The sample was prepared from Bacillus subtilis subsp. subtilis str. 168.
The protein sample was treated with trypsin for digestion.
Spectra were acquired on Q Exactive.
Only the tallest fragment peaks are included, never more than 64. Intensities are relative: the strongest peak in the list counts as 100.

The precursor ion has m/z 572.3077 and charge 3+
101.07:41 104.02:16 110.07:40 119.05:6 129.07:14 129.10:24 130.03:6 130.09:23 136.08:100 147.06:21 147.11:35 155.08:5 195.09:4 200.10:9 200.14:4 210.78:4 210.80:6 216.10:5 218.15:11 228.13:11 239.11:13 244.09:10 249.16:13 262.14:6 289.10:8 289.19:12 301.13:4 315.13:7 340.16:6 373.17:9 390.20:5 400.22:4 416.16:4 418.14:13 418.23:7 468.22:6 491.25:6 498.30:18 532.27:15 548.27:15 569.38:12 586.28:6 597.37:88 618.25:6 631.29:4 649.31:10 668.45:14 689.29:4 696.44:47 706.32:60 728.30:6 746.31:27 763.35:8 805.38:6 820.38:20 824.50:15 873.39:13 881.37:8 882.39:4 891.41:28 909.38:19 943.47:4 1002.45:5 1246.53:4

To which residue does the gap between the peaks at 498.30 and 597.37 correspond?
A residue mass of 99.07, that of valine (V), matches the observed gap of 99.07.

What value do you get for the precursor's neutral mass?
Result 1713.901 Da; calc: (m/z − 1.00728) × 3.

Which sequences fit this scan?
#1 VRELVVQAGNTGTQDK (confidence 99%)

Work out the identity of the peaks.
597.37 (b5); 696.44 (b6); 101.07 (imm Q); 147.11 (y1); 891.41 (y9); 129.10 (y1-H2O); 130.09 (y1-NH3); 820.38 (y8); 498.30 (b4); 548.27 (y5); 824.50 (b7); 668.45 (a6); 569.38 (a5); 649.31 (y6); 373.17 (y3-NH3); 763.35 (y7); 262.14 (y2); 491.25 (y4); 1002.45 (y10-NH3); 390.20 (y3)

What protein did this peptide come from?
Flagellin (hag, P02968), residues 90 to 105.

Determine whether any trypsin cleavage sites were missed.
missed=1; after R2.

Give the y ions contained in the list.
y1, y2, y3, y4, y5, y6, y7, y8 and y9.

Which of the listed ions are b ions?
b4, b5, b6 and b7.